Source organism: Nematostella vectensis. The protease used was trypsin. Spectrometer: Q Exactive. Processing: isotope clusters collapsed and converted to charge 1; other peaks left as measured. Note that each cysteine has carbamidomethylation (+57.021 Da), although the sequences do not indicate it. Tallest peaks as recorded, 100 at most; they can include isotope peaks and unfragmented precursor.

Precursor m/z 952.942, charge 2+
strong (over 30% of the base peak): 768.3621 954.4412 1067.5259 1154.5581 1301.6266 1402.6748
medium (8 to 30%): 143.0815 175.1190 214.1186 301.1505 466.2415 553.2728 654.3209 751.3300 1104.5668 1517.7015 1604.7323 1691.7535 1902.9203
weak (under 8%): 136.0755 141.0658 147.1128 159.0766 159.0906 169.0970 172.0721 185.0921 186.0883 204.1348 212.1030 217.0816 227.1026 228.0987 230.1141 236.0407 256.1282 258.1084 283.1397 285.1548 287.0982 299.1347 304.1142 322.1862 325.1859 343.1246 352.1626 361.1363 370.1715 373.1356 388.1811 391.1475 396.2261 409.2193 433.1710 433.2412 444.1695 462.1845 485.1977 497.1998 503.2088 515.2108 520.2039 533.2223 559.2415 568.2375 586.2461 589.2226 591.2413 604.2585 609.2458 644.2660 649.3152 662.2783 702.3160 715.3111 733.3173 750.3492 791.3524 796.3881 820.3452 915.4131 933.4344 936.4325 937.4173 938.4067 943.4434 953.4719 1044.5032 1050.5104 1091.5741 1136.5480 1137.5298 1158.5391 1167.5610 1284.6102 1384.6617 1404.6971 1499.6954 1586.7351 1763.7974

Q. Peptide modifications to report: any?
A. Negative.

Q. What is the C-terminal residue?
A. Arginine, i.e. R.

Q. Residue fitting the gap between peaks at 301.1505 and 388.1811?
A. Delta = 87.0306; match: serine (S) (residue mass 87.0320).

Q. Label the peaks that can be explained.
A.
175.1190: y1
322.1862: y2
409.2193: y3
466.2415: y4
553.2728: y5
654.3209: y6
768.3621: y7
1067.5259: y9
1154.5581: y10
1301.6266: y11
1402.6748: y12
1517.7015: y13
1604.7323: y14
1691.7535: y15
143.0815: b2
214.1186: b3
301.1505: b4
388.1811: b5
503.2088: b6
604.2585: b7
751.3300: b8
1137.5298: b11
750.3492: y7-H2O
936.4325: y8-H2O
937.4173: y8-NH3
1136.5480: y10-H2O
1284.6102: y11-NH3
1384.6617: y12-H2O
1499.6954: y13-H2O
1586.7351: y14-H2O
283.1397: b4-H2O
370.1715: b5-H2O
485.1977: b6-H2O
586.2461: b7-H2O
733.3173: b8-H2O
820.3452: b9-H2O
933.4344: b10-H2O
141.0658: internal-AS-H2O
159.0766: internal-AS
212.1030: internal-AAS-H2O
217.0816: internal-DT
230.1141: internal-AAS
304.1142: internal-SDT
361.1363: internal-ASSD
391.1475: internal-SSDT
159.0906: imm. W

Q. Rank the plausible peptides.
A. AAASSDTFSLWNTSGSFR (0.99)

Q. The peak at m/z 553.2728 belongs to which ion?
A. m/z 553.2728, ion y5, the last 5 residues (SGSFR), charge 1+.

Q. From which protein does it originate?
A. Methylcrotonoyl-CoA carboxylase subunit alpha, mitochondrial (NEMVEDRAFT_v1g162924, A7RUP0), residues 513 to 530.

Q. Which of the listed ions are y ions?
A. y1, y2, y3, y4, y5, y6, y7, y9, y10, y11, y12, y13, y14 and y15.

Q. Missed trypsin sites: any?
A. The peptide contains none.